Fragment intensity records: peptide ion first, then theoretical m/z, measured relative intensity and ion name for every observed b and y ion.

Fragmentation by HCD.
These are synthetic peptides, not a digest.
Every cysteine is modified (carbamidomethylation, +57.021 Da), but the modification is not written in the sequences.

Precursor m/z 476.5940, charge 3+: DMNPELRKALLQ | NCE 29
147.076 [280] (y1+)
247.075 [120] (b2+)
260.160 [100] (y2+)
361.118 [30] (b3+)
421.285 [50] (y7++)
485.806 [20] (y8++)
534.332 [799] (y9++)
591.354 [999] (y10++)
656.874 [40] (y11++)
728.478 [10] (y6+)
841.562 [10] (y7+)
970.604 [10] (y8+)

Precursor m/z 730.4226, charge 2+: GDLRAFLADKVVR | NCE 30
175.119 [50] (y1+)
442.241 [10] (b4+)
501.351 [110] (y4+)
644.398 [999] (y11++)
959.495 [60] (b9+)
1018.604 [20] (y9+)

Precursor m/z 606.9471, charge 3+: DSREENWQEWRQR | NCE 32
175.119 [400] (y1+)
323.183 [999] (y4++)
601.794 [400] (y8++)
617.253 [200] (b5+)
666.316 [400] (y9++)
730.837 [599] (y10++)

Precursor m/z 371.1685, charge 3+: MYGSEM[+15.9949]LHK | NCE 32
147.113 [759] (y1+)
272.649 [48] (y4++)
284.172 [999] (y2+)
295.111 [60] (b2+)
337.171 [48] (y5++)
352.133 [24] (b3+)
380.687 [241] (y6++)
397.256 [289] (y3+)
409.197 [241] (y7++)
490.729 [36] (y8++)
544.291 [253] (y4+)
673.334 [169] (y5+)
760.366 [169] (y6+)
817.387 [421] (y7+)

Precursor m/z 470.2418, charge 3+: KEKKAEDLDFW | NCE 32
205.097 [999] (y1+)
258.145 [80] (b2+)
352.166 [120] (y2+)
357.711 [40] (b6++)
386.240 [90] (b3+)
415.224 [170] (b7++)
471.766 [170] (b8++)
529.280 [659] (b9++)
602.814 [310] (b10++)
714.414 [90] (b6+)
829.441 [150] (b7+)
942.525 [110] (b8+)
1057.552 [230] (b9+)

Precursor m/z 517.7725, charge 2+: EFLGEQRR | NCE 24
175.119 [280] (y1+)
277.118 [240] (b2+)
323.175 [40] (y5++)
379.717 [170] (y6++)
390.202 [60] (b3+)
453.251 [999] (y7++)
459.279 [350] (y3+)
576.266 [100] (b5+)
645.343 [120] (y5+)
758.427 [70] (y6+)
860.426 [220] (b7+)

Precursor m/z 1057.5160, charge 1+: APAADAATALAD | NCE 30
169.097 [320] (b2+)
240.134 [460] (b3+)
311.171 [260] (b4+)
426.198 [949] (b5+)
497.235 [999] (b6+)
568.273 [519] (b7+)
669.320 [490] (b8+)
740.357 [669] (b9+)
853.441 [230] (b10+)

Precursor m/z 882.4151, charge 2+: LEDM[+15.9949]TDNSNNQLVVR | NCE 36
175.119 [809] (y1+)
243.134 [340] (b2+)
274.187 [939] (y2+)
358.161 [619] (b3+)
373.256 [849] (y3+)
486.340 [529] (y4+)
505.196 [70] (b4+)
606.244 [20] (b5+)
614.398 [340] (y5+)
721.271 [60] (b6+)
728.441 [450] (y6+)
835.314 [30] (b7+)
842.484 [569] (y7+)
929.516 [919] (y8+)
1043.559 [999] (y9+)
1158.586 [889] (y10+)
1259.634 [729] (y11+)